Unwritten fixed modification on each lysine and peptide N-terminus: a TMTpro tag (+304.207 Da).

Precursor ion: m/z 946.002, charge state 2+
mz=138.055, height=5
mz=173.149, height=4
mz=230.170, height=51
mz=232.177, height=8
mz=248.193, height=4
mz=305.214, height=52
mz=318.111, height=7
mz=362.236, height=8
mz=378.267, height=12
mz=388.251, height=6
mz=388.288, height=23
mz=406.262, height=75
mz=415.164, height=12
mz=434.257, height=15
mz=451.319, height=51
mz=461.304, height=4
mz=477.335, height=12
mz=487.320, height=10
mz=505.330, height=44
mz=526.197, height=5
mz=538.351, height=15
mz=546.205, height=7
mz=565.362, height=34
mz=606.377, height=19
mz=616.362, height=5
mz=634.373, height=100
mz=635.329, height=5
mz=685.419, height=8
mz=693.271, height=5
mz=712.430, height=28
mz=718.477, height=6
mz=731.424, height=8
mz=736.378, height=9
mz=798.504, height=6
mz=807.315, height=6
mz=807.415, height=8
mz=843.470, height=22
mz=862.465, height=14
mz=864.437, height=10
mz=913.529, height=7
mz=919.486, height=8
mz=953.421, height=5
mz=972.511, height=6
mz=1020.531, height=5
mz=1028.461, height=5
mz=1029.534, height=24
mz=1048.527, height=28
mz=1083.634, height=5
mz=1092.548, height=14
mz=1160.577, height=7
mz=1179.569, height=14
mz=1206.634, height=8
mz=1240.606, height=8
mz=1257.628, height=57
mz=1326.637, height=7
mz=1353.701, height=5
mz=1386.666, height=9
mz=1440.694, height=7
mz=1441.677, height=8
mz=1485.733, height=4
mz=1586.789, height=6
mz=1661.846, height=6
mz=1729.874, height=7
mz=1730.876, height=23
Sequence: TVEPMGEMFNK
ID confidence: 0.99
Modifications: only the fixed ones; Molecular formula: C71[13C]14H137N15[15N]4O24S2; Cleavages seen: 10 of 10; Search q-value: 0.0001; Source protein: Apolipoprotein A-IV (Apoa4, P06728); Measured neutral mass: 1889.989 Da; Order taken from the database: none
Annotation: [(451.319, "y1"), (565.362, "y2"), (712.430, "y3"), (843.470, "y4"), (972.511, "y5"), (1029.534, "y6"), (1160.577, "y7"), (1257.628, "y8"), (1386.666, "y9"), (1485.733, "y10"), (406.262, "b1"), (505.330, "b2"), (634.373, "b3"), (731.424, "b4"), (862.465, "b5"), (919.486, "b6"), (1048.527, "b7"), (1179.569, "b8"), (1326.637, "b9"), (1240.606, "y8-NH3"), (487.320, "b2-H2O"), (616.362, "b3-H2O"), (378.267, "a1"), (477.335, "a2"), (606.377, "a3"), (1020.531, "a7"), (318.111, "int. MGE"), (415.164, "int. EPMG"), (546.205, "int. PMGEM"), (693.271, "int. PMGEMF"), (305.214, "whole tag")]

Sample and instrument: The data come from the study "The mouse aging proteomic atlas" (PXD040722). The sample is from Mus musculus. Proteins were proteolysed with trypsin. Note that the instrument was Orbitrap Fusion Lumos.